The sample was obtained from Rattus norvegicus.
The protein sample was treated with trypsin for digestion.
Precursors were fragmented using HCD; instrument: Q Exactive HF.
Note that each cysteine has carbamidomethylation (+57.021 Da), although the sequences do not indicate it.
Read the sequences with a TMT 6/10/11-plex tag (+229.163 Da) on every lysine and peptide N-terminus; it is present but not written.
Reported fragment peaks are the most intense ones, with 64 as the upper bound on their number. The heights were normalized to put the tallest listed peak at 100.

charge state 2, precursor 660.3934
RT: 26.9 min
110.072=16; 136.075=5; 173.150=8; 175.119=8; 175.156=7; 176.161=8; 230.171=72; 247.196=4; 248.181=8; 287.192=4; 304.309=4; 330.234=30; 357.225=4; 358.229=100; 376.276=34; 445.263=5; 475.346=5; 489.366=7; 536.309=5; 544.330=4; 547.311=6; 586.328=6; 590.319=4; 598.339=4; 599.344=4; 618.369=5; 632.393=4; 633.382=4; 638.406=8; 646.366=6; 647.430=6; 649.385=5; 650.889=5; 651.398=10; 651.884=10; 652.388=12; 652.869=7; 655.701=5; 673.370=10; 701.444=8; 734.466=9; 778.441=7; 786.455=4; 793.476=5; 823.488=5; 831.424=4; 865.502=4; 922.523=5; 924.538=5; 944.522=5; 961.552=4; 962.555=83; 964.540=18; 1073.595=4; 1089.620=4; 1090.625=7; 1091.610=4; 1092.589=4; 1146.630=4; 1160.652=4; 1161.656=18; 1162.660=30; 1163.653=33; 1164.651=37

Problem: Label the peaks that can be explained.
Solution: 358.23 b1, 962.56 y7, 230.17 whole tag, 376.28 y1, 330.23 a1, 652.39 p-NH3++ isotope, 651.88 p-NH3++, 734.47 y5, 586.33 b3, 647.43 y4, 865.50 y6, 831.42 b6

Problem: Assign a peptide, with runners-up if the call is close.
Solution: QPMSGTLK
Certainty: 98%

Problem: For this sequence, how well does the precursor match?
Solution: Error in ppm: +2.9 (calculated m/z 660.3915).

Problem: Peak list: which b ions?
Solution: b1, b3 and b6.

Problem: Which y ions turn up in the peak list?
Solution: y1, y4, y5, y6 and y7.

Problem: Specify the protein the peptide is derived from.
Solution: Swi5-dependent recombination DNA repair protein 1 homolog (Sfr1, Q6TXG9), residues 56 to 63; it is shared, with other genes numbering 1.